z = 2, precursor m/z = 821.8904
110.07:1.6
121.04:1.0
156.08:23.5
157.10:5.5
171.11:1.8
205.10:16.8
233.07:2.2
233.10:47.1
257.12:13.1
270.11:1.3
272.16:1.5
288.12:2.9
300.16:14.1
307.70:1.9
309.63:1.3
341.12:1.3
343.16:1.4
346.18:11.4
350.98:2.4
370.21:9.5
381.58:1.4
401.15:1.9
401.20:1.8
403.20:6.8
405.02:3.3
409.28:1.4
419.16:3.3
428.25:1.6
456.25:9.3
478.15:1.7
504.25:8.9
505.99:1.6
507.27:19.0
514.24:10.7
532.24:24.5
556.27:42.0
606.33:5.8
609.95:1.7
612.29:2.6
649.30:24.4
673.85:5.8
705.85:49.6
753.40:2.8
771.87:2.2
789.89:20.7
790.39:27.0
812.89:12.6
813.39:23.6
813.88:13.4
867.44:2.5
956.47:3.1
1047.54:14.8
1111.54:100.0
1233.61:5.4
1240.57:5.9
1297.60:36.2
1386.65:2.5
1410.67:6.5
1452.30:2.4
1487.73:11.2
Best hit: TMIGEPM[Oxidation]NFVHLTH [99%]
Elemental formula: C72H111N19O21S2 | Calculated monoisotopic mass: 1641.7643 Da | Error: +1.2 ppm | Backbone bonds with an ion: 11 of 13 | Protein match: CDC42 small effector protein 1 (CDC42SE1, Q9NRR8) | Position in protein: 28-41 | Species: Homo sapiens | Neutral mass: 1641.766 Da
Marked peaks:
110.07:1.6 immonium H
121.04:1.0 ?
156.08:23.5 y1
157.10:5.5 ?
171.11:1.8 int(IG)
205.10:16.8 a2
233.07:2.2 ?
233.10:47.1 b2
257.12:13.1 y2
270.11:1.3 ?
272.16:1.5 ?
288.12:2.9 ?
300.16:14.1 int(IGE)
307.70:1.9 ?
309.63:1.3 ?
341.12:1.3 ?
343.16:1.4 ?
346.18:11.4 b3
350.98:2.4 ?
370.21:9.5 y3
381.58:1.4 ?
401.15:1.9 ?
401.20:1.8 ?
403.20:6.8 b4
405.02:3.3 ?
409.28:1.4 ?
419.16:3.3 ?
428.25:1.6 ?
456.25:9.3 ?
478.15:1.7 ?
504.25:8.9 a5
505.99:1.6 ?
507.27:19.0 y4
514.24:10.7 b5-H2O
532.24:24.5 b5
556.27:42.0 y9++
606.33:5.8 y5
609.95:1.7 ?
612.29:2.6 y10-NH3++
649.30:24.4 y11++
673.85:5.8 y12-CH4SO++
705.85:49.6 y12++
753.40:2.8 y6
771.87:2.2 ?
789.89:20.7 p-CH4SO++
790.39:27.0 p-CH4SO++ 13C
812.89:12.6 p-H2O++
813.39:23.6 p-NH3++
813.88:13.4 ?
867.44:2.5 y7
956.47:3.1 ?
1047.54:14.8 y9-CH4SO
1111.54:100.0 y9
1233.61:5.4 ?
1240.57:5.9 y10
1297.60:36.2 y11
1386.65:2.5 b12
1410.67:6.5 y12
1452.30:2.4 ?
1487.73:11.2 ?

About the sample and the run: The sample derives from Homo sapiens. Precursors were fragmented using HCD.